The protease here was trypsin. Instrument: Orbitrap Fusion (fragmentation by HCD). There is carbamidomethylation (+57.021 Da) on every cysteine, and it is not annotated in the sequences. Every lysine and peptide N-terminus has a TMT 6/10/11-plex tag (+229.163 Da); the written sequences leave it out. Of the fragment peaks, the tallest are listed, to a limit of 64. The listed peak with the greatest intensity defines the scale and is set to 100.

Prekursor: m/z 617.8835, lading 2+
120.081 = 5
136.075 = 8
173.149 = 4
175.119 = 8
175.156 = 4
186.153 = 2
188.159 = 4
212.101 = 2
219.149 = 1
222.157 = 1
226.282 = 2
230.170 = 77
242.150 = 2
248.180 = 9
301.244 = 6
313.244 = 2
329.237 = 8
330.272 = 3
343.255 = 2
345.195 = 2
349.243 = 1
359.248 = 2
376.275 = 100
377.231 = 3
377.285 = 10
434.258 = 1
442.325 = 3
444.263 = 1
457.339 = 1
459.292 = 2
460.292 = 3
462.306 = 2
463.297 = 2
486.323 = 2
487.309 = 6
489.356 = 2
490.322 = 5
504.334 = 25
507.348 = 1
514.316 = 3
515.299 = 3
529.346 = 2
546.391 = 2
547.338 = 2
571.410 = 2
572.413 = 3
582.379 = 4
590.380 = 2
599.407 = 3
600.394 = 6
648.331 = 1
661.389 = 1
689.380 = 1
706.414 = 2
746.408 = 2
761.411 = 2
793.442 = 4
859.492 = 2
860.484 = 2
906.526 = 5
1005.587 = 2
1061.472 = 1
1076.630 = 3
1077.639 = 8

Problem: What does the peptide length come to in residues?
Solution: 7 residues long.

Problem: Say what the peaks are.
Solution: y1 +K at 376.275 | y2 +L at 489.356 | y3 +G at 546.391 | y4 +C at 706.414 | y5 +S at 793.442 | y6 +L at 906.526 | b1 +V at 329.237 | b2 +L at 442.325 | b3 +S at 529.346 | b4 +C at 689.380 | b5 +G at 746.408 | b6 +L at 859.492 | y1-17 at 359.248 | y4-17(2+) at 345.195 | a1 at 301.244 | a4 at 661.389 | intact tag at 230.170

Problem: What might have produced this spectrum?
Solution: VLSCGLK (99%)

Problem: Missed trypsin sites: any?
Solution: No missed cleavages.